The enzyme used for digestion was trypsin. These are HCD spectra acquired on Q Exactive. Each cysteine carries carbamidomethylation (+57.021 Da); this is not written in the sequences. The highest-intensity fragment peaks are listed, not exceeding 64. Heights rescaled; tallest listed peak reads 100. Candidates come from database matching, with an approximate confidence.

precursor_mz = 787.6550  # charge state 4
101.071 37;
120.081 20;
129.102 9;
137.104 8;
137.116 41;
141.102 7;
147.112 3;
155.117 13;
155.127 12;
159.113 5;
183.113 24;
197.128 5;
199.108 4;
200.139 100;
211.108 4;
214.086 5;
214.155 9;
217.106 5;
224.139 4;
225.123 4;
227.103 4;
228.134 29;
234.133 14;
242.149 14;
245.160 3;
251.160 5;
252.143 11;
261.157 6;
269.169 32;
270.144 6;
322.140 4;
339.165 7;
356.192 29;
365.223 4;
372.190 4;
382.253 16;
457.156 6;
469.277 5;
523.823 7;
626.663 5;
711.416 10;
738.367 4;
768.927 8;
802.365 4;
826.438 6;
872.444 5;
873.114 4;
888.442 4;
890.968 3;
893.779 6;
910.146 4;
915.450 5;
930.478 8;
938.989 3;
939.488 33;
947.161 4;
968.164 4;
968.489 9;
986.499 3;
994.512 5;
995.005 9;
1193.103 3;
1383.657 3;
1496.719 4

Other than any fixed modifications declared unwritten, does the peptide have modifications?
Yes, specifically oxidation on M6, a heavy SILAC label on K9, a heavy SILAC label on R18 and a heavy SILAC label on K26.

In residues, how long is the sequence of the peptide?
Peptide length = 26 residues.

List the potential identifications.
* NLQLFM(+15.99)ENK(+8.01)QPEDDLFDR(+10.01)LNTGILNK(+8.01), 99%

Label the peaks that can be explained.
101.07 Q immonium
120.08 F immonium
137.12 y1-18
155.13 y1
199.11 PE-28 internal
200.14 a2
211.11 b2-17
214.16 LQ-28 internal
227.10 PE internal
228.13 b2
242.15 LQ internal
251.16 y2-18
252.14 y2-17
269.17 y2
339.17 b3-17
356.19 b3
365.22 y3-17
382.25 y3
457.16 PEDD internal
469.28 b4
523.82 y9^2+
626.66 y16^3+
711.42 y12^2+
768.93 y13^2+
826.44 y14^2+
890.97 y15^2+
893.78 y22^3+
930.48 y16-18^2+
939.49 y16^2+
994.51 y17-18^2+
995.01 y17-17^2+
1193.10 y20^2+
1383.66 b23^2+
1496.72 b12

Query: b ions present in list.
b2, b3, b4, b12 and b23.

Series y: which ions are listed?
y1, y2, y3, y9, y12, y13, y14, y15, y16, y20 and y22.

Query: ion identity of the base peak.
At m/z 200.139: a2, corresponding to the first 2 residues (NL), charge 1+, minus CO.

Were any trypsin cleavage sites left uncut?
No missed sites.